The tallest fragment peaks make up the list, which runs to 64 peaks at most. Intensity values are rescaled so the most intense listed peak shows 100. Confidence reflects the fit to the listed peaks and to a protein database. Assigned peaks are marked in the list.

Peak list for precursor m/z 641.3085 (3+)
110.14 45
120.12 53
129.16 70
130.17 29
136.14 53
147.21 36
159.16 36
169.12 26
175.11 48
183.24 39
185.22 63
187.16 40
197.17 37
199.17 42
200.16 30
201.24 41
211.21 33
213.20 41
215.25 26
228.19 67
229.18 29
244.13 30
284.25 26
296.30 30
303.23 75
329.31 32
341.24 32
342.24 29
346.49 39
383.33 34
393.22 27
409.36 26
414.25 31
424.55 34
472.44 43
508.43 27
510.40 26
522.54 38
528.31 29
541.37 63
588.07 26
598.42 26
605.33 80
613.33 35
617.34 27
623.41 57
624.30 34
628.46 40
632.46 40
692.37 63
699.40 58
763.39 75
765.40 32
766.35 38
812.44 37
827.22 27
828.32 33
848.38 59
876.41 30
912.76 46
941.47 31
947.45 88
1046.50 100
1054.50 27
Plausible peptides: none found
Precursor neutral mass: 1920.904 Da

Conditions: Proteins were subjected to digestion with trypsin. The spectra were recorded on Orbitrap Fusion Lumos. Fragments were measured at unit resolution, so match them within 0.5 m/z.